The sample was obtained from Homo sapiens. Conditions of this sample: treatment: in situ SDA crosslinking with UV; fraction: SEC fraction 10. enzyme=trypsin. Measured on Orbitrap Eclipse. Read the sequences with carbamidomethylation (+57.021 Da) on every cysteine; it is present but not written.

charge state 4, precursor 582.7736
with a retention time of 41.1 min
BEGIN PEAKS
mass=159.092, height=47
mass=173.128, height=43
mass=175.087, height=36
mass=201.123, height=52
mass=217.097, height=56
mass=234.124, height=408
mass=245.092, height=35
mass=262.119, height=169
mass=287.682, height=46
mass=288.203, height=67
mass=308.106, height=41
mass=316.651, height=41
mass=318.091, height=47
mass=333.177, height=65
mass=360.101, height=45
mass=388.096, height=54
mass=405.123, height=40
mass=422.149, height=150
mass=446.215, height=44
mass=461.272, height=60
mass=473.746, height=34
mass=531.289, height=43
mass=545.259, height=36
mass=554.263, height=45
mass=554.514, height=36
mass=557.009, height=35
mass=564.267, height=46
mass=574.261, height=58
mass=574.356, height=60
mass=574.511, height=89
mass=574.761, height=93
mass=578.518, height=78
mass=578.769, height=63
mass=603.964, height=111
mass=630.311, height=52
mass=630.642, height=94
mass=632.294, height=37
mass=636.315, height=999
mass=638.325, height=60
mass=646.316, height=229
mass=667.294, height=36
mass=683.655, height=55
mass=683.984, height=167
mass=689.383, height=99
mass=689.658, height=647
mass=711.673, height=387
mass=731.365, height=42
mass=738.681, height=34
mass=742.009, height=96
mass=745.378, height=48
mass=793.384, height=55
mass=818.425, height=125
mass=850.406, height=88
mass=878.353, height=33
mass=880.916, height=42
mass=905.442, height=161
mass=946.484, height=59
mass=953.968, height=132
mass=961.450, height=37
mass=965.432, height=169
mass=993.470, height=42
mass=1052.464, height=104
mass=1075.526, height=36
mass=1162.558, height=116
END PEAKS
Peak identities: 333.177 y3+ +ADK, 461.272 y4+ +K, 574.356 y5+ +I, 287.682 y5++, 689.383 y6+ +D, 818.425 y7+ +E, 946.484 y8+ +Q, 473.746 y8++, 1075.526 y9+ +E, 1162.558 y10+ +S, 638.325 y11++ +L, 731.365 y12++ +W, 905.442 y15++ +PNH, 603.964 y15+++, 953.968 y16++ +P, 636.315 y16+++, 738.681 y18+++ +FC, 554.263 y18++++, 262.119 b2+ +NF, 422.149 b3+ +C, 689.658 b17+++, 245.092 b2-NH3+, 405.123 b3-NH3+, 574.761 b9-H2O++, 234.124 a2+, 578.518 precursor-NH3++++, 173.128 internal LS-CO, 201.123 internal LS, 308.106 internal FC, 446.215 internal PPNH, 632.294 internal PPNHW, 745.378 internal PPNHWL, 159.092 immonium W, 554.514 y18++++ isotope, 578.769 precursor-NH3++++ isotope
Hits:
1. NFCPPNHWLSEQEDIKADK (confident, 99%)
Chemical formula: C102H150N28O33S
Precursor error: +0.5 ppm
Explained intensity: 65%
From protein: Ubiquitin-protein ligase E3C (UBE3C, Q15386)
Position in protein: 620-638
Organism: Homo sapiens
Precursor neutral mass: 2327.065 Da
Order taken from the database: P5-H7, D18-K19